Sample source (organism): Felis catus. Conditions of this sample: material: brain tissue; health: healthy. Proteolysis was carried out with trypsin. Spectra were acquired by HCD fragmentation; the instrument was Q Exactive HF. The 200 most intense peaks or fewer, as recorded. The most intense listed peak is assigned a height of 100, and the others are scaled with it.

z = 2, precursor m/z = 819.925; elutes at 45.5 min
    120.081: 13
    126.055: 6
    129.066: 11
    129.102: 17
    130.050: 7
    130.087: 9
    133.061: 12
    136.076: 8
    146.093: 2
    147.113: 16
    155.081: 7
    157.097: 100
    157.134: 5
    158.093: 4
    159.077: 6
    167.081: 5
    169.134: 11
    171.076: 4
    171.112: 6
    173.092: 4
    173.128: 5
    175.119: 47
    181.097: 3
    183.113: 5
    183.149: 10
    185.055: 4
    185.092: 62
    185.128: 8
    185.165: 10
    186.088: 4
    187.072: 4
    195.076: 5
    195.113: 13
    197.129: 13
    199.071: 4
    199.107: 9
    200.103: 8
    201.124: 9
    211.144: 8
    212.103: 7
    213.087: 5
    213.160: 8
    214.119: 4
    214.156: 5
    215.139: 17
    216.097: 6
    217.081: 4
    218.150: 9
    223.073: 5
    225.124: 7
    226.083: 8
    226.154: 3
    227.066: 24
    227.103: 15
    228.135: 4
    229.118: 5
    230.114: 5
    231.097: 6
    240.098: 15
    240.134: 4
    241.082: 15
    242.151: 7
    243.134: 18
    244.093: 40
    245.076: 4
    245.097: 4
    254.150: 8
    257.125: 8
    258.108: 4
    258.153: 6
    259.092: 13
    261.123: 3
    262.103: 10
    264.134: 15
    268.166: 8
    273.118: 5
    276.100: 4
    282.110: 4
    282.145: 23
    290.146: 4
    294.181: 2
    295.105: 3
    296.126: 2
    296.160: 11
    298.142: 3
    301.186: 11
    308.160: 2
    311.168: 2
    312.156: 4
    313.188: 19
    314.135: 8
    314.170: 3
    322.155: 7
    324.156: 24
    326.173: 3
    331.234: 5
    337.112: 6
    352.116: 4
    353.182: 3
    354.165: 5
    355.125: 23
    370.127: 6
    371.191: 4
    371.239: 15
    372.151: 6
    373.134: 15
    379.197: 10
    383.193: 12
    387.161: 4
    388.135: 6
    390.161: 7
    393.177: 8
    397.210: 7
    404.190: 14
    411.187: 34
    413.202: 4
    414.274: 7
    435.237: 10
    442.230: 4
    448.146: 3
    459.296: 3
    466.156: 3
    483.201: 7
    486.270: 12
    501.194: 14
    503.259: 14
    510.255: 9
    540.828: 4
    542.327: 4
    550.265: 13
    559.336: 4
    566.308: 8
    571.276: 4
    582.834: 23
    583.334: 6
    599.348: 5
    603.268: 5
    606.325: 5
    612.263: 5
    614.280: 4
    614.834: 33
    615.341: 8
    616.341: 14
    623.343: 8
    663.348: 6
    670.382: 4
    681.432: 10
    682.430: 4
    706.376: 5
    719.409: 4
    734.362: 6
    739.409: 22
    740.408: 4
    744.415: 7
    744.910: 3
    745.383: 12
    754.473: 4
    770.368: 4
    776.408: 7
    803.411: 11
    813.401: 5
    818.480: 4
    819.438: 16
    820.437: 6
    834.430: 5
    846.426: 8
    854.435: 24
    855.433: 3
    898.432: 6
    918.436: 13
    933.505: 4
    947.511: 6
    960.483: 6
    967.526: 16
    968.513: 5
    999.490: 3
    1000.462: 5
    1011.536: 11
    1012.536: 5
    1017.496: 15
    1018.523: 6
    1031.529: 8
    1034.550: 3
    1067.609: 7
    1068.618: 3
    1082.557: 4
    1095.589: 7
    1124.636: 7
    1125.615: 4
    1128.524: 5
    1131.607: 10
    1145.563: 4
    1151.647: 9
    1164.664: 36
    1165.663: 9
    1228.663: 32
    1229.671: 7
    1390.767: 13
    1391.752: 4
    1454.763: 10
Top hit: SPPEPPTDVLM[+15.9949]QLAK (99%)
Calculated monoisotopic mass: 1637.8335 Da; Bond coverage: 13 of 14; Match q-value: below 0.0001; Source protein: Talin 1 (TLN1, A0ABI7X3Y4); Taxon: Felis catus; Measured neutral mass: 1637.835 Da; Order taken from the database: D8-V9
Marked peaks: 129.102 y(1)-18; 130.087 y(1)-17; 147.113 y(1); 157.097 a(2); 167.081 b(2)-18; 185.092 b(2); 201.124 y(2)-17; 218.150 y(2); 254.150 a(3); 264.134 b(3)-18; 282.145 b(3); 296.126 internal PTD-18; 296.160 internal PPT; 314.135 internal PTD; 324.156 internal PPE; 331.234 y(3); 383.193 a(4); 393.177 b(4)-18; 411.187 b(4); 413.202 internal PTDV; 459.296 y(4); 510.255 internal PPTDV; 542.327 y(5)-64; 566.308 y(10)^2; 582.834 y(11)-64^2; 583.334 y(11)-64^2 iso1; 606.325 y(5); 614.834 y(11)^2; 615.341 y(11)^2 iso1; 623.343 internal PPTDVL; 719.409 y(6); 776.408 y(14)^2; 933.505 y(8); 1034.550 y(9); 1067.609 y(10)-64; 1068.618 y(10)-64 iso1; 1131.607 y(10); 1164.664 y(11)-64; 1165.663 y(11)-64 iso1; 1228.663 y(11); 1229.671 y(11) iso1; 1390.767 y(13)-64; 1454.763 y(13)
Apparently also in the isolation window: IAQLEEELEEEQGNTELVNDR [z=3] - 175.119 y(1); 185.128 b(2); 290.146 y(2); 313.188 b(3); 404.190 y(3); 503.259 y(4); 616.341 y(5); 745.383 y(6); 813.401 b(7); 846.426 y(7); 1017.496 y(9)